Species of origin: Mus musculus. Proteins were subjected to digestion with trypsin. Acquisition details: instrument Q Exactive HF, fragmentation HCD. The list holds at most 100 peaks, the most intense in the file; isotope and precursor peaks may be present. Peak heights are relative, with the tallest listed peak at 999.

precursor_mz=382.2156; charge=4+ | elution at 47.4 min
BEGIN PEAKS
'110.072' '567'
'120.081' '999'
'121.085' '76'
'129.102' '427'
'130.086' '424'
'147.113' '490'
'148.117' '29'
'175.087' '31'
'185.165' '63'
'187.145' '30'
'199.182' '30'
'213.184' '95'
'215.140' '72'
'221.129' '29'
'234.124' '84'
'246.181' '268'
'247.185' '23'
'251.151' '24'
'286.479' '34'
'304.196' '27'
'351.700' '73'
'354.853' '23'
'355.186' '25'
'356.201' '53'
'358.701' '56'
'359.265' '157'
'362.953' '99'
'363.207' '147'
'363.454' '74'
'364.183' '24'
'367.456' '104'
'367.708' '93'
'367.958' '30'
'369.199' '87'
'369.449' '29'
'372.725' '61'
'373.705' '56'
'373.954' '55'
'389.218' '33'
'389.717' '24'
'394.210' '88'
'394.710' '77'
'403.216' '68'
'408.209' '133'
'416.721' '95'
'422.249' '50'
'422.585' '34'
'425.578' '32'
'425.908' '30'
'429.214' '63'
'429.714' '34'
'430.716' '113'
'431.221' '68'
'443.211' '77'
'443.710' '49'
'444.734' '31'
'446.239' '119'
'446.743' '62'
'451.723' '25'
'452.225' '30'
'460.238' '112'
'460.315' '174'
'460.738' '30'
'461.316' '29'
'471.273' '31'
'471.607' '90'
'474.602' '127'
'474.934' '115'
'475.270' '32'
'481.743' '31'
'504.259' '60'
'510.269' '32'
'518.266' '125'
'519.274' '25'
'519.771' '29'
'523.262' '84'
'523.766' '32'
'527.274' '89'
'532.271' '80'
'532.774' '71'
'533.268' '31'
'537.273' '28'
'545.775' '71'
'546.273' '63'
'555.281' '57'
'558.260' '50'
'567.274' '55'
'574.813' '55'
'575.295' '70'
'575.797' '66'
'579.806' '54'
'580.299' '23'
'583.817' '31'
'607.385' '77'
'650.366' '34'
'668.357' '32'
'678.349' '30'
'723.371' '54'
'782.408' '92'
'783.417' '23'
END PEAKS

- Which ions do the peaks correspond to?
  y1	147.11
y2	246.18
y3	359.27
y4	460.32
y5	607.39
y5++	304.20
y6++	372.73
y10+++	422.25
y11+++	471.27
b4	532.27
b6	782.41
b7++	460.24
y1-H2O	129.10
y1-NH3	130.09
b7-NH3++	451.72
b9-H2O++	575.30
a2	234.12
internal TL-CO	187.15
internal TL	215.14
internal HL	251.15
internal NRH	408.21
internal FNRH	555.28
imm(H)	110.07
imm(F)	120.08
imm(F) 13C	121.09
y1 13C	148.12
y2 13C	247.19
y10+++ 13C	422.59
b7++ 13C	460.74
y4 13C	461.32
b9-H2O++ 13C	575.80
b6 13C	783.42

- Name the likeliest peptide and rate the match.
  NFNRHLHFTLVK
Confidence: almost certain